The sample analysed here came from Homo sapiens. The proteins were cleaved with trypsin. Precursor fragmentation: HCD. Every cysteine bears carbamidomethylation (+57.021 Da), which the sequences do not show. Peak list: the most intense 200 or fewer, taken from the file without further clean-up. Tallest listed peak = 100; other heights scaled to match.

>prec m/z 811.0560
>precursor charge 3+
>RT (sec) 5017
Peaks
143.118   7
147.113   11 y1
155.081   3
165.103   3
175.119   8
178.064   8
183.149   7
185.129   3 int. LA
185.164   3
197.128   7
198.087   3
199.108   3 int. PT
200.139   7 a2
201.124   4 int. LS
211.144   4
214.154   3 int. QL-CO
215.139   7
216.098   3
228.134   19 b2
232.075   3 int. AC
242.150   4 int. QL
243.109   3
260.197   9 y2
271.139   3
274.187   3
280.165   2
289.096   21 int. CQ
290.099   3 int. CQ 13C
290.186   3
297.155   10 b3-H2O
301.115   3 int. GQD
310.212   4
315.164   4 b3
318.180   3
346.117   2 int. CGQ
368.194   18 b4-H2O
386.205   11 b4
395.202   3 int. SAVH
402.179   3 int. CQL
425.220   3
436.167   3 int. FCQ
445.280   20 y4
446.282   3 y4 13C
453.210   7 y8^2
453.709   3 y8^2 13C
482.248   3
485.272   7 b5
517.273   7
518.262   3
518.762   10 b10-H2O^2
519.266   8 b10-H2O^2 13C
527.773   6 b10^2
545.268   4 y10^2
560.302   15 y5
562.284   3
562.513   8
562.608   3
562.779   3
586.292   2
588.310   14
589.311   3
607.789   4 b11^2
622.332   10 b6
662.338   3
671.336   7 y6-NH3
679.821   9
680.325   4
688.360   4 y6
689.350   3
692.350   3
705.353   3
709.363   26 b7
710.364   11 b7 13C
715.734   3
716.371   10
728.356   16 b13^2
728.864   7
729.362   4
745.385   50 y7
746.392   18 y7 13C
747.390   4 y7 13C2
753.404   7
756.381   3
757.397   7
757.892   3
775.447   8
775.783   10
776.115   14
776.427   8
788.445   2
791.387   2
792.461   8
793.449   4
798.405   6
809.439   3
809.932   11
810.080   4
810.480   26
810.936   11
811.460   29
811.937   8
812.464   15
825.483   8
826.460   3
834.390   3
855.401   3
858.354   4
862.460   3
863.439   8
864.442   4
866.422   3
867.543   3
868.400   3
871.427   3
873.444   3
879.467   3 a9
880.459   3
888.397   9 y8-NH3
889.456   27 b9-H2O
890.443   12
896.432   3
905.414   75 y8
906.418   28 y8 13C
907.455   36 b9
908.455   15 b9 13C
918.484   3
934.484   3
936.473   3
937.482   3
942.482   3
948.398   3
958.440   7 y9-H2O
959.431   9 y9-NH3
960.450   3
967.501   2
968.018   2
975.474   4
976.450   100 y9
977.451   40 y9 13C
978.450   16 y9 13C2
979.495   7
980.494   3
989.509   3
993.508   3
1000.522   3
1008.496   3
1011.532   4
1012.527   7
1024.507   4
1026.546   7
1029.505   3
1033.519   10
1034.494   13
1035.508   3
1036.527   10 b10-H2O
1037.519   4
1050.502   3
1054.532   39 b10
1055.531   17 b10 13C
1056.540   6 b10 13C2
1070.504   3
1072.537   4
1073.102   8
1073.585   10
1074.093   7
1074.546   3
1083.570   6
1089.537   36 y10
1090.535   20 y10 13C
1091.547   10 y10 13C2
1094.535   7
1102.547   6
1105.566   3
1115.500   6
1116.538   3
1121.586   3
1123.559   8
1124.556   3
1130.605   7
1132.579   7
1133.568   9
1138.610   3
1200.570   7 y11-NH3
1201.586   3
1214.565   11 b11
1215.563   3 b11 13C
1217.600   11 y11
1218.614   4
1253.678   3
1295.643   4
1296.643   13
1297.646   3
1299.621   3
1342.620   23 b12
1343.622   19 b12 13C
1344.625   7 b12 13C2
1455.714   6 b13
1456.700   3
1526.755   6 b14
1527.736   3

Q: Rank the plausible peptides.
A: {"(carb)-ALSAVHSPTFCQLACGQDGQLK": "firm, 99%"}

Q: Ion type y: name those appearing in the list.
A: y1, y2, y4, y5, y6, y7, y8, y9, y10 and y11.